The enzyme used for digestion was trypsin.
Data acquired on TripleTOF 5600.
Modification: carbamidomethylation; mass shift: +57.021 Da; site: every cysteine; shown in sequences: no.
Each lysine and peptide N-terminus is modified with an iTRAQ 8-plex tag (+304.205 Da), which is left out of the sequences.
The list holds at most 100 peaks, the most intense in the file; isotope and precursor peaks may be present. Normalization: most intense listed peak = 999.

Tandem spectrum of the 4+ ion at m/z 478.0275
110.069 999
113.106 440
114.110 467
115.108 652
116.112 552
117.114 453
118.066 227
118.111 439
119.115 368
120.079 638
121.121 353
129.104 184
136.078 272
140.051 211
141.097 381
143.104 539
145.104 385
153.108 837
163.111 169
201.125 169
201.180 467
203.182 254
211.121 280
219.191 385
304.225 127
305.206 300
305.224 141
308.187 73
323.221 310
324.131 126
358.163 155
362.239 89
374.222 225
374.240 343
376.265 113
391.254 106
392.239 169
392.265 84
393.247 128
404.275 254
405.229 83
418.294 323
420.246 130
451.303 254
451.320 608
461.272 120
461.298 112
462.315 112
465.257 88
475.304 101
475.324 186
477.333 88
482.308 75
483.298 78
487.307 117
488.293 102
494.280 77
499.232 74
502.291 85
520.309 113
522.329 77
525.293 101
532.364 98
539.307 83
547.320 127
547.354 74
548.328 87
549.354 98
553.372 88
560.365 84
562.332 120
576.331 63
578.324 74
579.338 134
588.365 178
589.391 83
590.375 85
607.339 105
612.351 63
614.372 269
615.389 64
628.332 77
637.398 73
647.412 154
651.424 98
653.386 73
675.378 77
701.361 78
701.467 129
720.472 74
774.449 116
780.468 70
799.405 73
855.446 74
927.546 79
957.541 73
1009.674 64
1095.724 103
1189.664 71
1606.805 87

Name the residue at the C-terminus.
Lysine, i.e. K.

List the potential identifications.
VGVVDAHFEVTK
Probability correct: 0.98

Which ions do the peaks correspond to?
| m/z | ion |
|---|---|
| 110.069 | imm(H) |
| 113.106 | reporter |
| 114.110 | reporter |
| 115.108 | reporter |
| 116.112 | reporter |
| 117.114 | reporter |
| 118.111 | reporter |
| 119.115 | reporter |
| 121.121 | reporter |
| 404.275 | b1 |
| 451.320 | y1 |
| 461.298 | b2 |
| 532.364 | a3 |
| 560.365 | b3 |
| 651.424 | y3 |
| 675.378 | y9(2+) |
| 774.449 | b5 |
| 780.468 | y4 |
| 927.546 | y5 |

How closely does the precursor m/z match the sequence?
The mass error is -6.3 ppm, as the calculated m/z is 478.0305.

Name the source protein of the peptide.
Globin domain-containing protein (Ahy_A03g016584, A0A445E3R6), residues 107 to 118.

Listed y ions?
y1, y3, y4, y5 and y9.